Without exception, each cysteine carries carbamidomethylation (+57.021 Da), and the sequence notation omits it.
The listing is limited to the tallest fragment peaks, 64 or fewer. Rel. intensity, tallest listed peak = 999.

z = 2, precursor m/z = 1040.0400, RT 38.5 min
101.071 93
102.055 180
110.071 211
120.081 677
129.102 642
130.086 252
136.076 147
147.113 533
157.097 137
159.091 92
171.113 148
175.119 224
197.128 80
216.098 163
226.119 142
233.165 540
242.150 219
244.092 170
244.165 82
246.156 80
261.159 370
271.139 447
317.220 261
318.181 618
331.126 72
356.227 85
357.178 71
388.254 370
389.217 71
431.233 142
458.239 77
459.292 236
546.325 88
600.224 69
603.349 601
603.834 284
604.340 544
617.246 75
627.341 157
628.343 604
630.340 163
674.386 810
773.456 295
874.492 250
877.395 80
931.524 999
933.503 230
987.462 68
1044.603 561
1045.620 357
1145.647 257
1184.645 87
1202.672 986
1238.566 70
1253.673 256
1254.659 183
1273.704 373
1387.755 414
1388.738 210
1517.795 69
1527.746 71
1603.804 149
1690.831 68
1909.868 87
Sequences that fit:
1. FLGASSENAGTLGTVAGSAAGLK (prob. 99%)
Molecular formula: C89H147N25O32 | Calculated mass: 2078.0644 Da | Precursor mass error: +0.5 ppm
Peak identities:
| m/z | ion |
|---|---|
| 147.113 | y1 |
| 317.220 | y3 |
| 388.254 | y4 |
| 459.292 | y5 |
| 546.325 | y6 |
| 603.349 | y7 |
| 674.386 | y8 |
| 773.456 | y9 |
| 874.492 | y10 |
| 931.524 | y11 |
| 1044.603 | y12 |
| 1145.647 | y13 |
| 1202.672 | y14 |
| 1273.704 | y15 |
| 1387.755 | y16 |
| 1603.804 | y18 |
| 1690.831 | y19 |
| 261.159 | b2 |
| 318.181 | b3 |
| 389.217 | b4 |
| 877.395 | b9 |
| 129.102 | y1-H2O |
| 130.086 | y1-NH3 |
| 1184.645 | y14-H2O |
| 628.343 | y15-H2O 2+ |
| 458.239 | b5-H2O |
| 233.165 | a2 |
| 171.113 | internal LG |
| 216.098 | internal GAS |
| 242.150 | internal LGA |
| 244.092 | internal EN |
| 331.126 | internal SEN |
| 102.055 | E immonium |
| 120.081 | F immonium |

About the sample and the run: Species of origin: Homo sapiens. Sample details: run type: fraction series; strain: HCCLM3; material: cells; health: hepatocellular carcinoma; method: Q Exactive, data-dependent LC-MS/MS. Which fragmentation method? HCD.